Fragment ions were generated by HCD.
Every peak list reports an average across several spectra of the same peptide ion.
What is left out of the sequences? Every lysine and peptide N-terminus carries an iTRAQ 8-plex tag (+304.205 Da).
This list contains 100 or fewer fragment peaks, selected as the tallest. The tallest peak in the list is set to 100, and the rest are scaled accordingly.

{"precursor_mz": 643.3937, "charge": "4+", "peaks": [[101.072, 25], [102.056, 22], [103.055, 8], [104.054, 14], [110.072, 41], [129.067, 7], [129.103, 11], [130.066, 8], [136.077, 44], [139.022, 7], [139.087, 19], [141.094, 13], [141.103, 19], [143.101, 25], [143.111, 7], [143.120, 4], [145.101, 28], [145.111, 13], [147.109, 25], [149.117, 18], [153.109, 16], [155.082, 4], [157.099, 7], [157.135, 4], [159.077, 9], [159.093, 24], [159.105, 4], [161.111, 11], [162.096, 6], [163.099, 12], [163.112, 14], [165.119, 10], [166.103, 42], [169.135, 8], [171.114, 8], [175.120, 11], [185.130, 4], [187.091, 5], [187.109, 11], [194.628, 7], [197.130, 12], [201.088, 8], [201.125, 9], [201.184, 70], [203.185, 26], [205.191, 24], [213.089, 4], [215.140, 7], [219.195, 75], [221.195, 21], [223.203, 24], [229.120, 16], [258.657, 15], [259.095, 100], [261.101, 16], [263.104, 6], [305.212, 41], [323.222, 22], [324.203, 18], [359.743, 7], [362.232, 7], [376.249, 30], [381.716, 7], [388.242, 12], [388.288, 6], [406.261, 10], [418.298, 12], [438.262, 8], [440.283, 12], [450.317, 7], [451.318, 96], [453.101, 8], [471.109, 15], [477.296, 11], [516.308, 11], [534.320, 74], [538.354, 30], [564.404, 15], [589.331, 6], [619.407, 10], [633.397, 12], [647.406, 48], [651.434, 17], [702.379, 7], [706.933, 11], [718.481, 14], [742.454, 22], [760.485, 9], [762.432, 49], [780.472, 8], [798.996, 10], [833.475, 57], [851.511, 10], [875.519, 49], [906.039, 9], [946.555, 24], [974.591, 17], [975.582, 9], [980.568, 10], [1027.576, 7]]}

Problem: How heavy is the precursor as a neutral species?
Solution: (m/z − 1.00728) × 4 = 2569.546 Da.

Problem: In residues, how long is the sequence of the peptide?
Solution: 15 residues long.

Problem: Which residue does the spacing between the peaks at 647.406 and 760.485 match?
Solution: The peaks are 113.079 apart, matching leucine or isoleucine (L/I) with residue mass 113.084.

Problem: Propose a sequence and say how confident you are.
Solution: TQLIDVIAEKAELSK (99%)

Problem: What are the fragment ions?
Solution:
101.07  Imm-Q
102.06  Imm-E
305.21  whole tag
406.26  b1
451.32  y1
516.31  b2-H2O
534.32  b2
538.35  y2
619.41  a3
633.40  y6-H2O++
647.41  b3
651.43  y3
706.93  y7++
742.45  y8++
760.49  b4
762.43  int. EKAE
780.47  y4
799.00  y9++
851.51  y5
875.52  b5
906.04  y11++
974.59  b6
975.58  b6 isotope